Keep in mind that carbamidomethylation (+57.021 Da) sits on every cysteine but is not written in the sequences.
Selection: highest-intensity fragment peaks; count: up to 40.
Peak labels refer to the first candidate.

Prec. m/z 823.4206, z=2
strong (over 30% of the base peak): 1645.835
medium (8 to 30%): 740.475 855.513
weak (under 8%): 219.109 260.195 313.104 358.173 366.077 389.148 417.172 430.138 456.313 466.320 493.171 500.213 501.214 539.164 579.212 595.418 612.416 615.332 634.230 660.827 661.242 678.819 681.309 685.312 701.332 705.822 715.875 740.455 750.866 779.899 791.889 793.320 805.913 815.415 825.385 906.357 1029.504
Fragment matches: 456.313 y4 | 612.416 y5 | 740.475 y6 | 855.513 y7 | 615.332 y10 2+ | 779.899 y13 2+ | 417.172 b4 | 906.357 b8 | 500.213 b5-H2O | 389.148 internal-CIN[Deamidated]
First choice: SNQSTCIN[Deamidated]QRPLVK, 0.85
Modified residues: deamidation on N8
Chemical formula: C67H116N22O24S
Calculated mass: 1644.8254 Da
Precursor mass error: +0.8 ppm
Bonds covered: 6 of 13
From protein: DNA-directed RNA polymerase subunit beta (rpoB, B8GZW7)
Taxon: Caulobacter vibrioides
Residues the ladder does not order: N2-S4, T5-I7, P11-K14

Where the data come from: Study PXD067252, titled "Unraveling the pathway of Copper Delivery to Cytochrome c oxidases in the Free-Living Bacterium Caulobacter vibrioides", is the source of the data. The analysed material came from Caulobacter vibrioides NA1000. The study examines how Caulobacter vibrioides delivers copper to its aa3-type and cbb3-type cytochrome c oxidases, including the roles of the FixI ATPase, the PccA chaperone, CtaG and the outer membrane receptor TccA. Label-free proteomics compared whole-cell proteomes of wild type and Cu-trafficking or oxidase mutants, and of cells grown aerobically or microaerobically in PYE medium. Conditions of this sample: strain: NA1000; material: whole cells. The digest was prepared with trypsin. The experiment used timsTOF Pro as its mass spectrometer.